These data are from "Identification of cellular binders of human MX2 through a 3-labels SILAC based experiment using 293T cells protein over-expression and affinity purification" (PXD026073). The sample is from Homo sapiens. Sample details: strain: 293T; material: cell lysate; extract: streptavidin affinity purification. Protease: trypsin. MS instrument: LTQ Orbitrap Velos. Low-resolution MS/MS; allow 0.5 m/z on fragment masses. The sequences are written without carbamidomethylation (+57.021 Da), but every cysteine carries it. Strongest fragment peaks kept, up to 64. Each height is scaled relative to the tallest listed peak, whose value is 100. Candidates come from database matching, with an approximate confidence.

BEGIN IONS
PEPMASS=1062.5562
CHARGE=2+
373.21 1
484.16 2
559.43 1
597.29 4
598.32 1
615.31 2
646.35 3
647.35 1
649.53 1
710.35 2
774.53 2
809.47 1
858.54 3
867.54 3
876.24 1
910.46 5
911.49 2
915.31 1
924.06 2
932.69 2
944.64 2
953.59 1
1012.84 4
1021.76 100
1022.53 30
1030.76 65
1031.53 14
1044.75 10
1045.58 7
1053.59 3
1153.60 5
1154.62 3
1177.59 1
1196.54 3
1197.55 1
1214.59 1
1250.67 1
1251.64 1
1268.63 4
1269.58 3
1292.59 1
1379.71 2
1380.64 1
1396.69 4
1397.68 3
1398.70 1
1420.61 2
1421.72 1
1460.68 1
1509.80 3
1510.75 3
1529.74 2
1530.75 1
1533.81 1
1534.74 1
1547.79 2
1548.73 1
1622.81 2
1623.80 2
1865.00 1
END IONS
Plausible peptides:
#1 [+42.0106]-AM[+15.9949]LQLLQDKDTYSWLLK	0.60
Fragment annotation: 646.35: y5 | 809.47: y6 | 910.46: y7 | 1153.60: y9 | 1268.63: y10 | 1396.69: y11 | 1509.80: y12 | 1622.81: y13 | 932.69: y15²⁺ | 615.31: b5 | 1214.59: b10 | 1250.67: y10-H2O | 1379.71: y11-NH3 | 484.16: b4-H2O | 597.29: b5-H2O | 710.35: b6-H2O | 1196.54: b10-H2O | 1460.68: b12-H2O | 1053.59: prec-H2O²⁺ | 647.35: y5 iso1 | 911.49: y7 iso1 | 1154.62: y9 iso1 | 1269.58: y10 iso1 | 1380.64: y11-NH3 iso1 | 1397.68: y11 iso1 | 1510.75: y12 iso1 | 1623.80: y13 iso1